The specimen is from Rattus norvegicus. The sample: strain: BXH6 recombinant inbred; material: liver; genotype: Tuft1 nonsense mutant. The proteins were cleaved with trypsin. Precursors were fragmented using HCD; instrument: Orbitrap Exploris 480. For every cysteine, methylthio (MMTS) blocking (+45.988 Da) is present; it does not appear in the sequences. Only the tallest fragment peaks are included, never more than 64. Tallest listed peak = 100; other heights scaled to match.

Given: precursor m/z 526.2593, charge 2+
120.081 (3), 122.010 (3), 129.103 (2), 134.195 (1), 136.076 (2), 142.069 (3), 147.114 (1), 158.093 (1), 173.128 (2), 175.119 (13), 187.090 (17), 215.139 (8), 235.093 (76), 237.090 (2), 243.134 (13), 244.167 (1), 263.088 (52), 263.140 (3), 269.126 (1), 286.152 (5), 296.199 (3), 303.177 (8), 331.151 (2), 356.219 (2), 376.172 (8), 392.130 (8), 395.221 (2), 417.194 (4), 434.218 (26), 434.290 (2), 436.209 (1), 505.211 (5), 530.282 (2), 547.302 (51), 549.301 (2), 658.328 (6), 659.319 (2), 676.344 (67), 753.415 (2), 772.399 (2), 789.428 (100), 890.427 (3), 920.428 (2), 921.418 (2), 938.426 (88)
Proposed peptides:
- ICLEIMQR 99%
Chemical formula: C43H78N12O12S3 | Explained intensity: 90% | Bond coverage: 7 of 7 | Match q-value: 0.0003 | From protein: Vigilin (Hdlbp, Q9Z1A6) | Protein positions: 103-110 | Taxon: Rattus norvegicus | Neutral mass: 1050.504 Da | Residues whose order the peaks leave open: none
Annotated peaks:
120.081 3 none
122.010 3 none
129.103 2 none
134.195 1 none
136.076 2 none
142.069 3 none
147.114 1 none
158.093 1 y1-NH3
173.128 2 none
175.119 13 y1
187.090 17 none
215.139 8 int(LE-CO)
235.093 76 a2
237.090 2 none
243.134 13 int(LE)
244.167 1 none
263.088 52 b2
263.140 3 none
269.126 1 none
286.152 5 y2-NH3
296.199 3 none
303.177 8 y2
331.151 2 none
356.219 2 int(LEI)
376.172 8 b3
392.130 8 int(CLE)
395.221 2 y6(2+)
417.194 4 y3-NH3
434.218 26 y3
434.290 2 none
436.209 1 none
505.211 5 b4
530.282 2 none
547.302 51 y4
549.301 2 none
658.328 6 y5-H2O
659.319 2 y5-NH3
676.344 67 y5
753.415 2 none
772.399 2 y6-NH3
789.428 100 y6
890.427 3 none
920.428 2 none
921.418 2 none
938.426 88 y7